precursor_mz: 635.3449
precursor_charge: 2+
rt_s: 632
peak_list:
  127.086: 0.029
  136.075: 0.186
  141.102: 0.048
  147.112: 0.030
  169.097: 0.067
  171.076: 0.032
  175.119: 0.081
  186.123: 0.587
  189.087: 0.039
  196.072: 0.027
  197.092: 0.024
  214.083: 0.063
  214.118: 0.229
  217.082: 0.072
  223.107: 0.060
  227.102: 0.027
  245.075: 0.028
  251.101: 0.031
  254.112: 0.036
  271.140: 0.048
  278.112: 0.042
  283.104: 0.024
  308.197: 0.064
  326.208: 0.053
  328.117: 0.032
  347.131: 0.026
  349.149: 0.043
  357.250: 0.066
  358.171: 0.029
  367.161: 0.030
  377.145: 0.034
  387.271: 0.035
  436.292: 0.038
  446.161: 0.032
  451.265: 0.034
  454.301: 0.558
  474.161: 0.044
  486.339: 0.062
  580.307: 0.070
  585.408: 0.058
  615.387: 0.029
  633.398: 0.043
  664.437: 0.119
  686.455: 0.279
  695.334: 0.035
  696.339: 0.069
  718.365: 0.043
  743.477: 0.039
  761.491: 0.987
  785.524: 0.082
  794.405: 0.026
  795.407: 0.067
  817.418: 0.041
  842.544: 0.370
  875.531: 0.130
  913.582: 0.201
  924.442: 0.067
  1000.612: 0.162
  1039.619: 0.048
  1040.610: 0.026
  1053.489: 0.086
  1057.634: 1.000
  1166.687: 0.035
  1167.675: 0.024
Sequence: GSSYNPPLPPLK [0.99]
Mods: none
Molecular formula: C59H92N14O17
Intensity explained: 32%
Bonds covered: 6 of 11
Residues whose order the peaks leave open: G1-Y4, P7-L8, P10-L11
Ions assigned:
147.112: y1
357.250: y3
454.301: y4
664.437: y6
761.491: y7
875.531: y8
436.292: y4-H2O
214.083: b3-H2O
377.145: b4-H2O
308.197: internal PPL
615.387: internal PPLPPL
136.075: Imm-Y
Probably co-isolated: NVGSAGVTVVIVR (2+), giving y1 175.119, b2 214.118, b3 271.140, b4 358.171, y3 387.271, y4 486.339, y5 585.408, y6 686.455, y7 785.524, y8 842.544, y9 913.582, y10 1000.612, y11 1057.634

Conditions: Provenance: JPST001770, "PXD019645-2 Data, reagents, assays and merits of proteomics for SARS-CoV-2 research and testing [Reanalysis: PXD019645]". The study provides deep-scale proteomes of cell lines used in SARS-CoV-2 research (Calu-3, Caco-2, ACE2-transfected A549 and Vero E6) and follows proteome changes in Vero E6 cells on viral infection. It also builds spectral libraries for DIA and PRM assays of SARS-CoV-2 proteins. Peptides were produced with trypsin as the protease. Spectra were acquired on Orbitrap Fusion Lumos.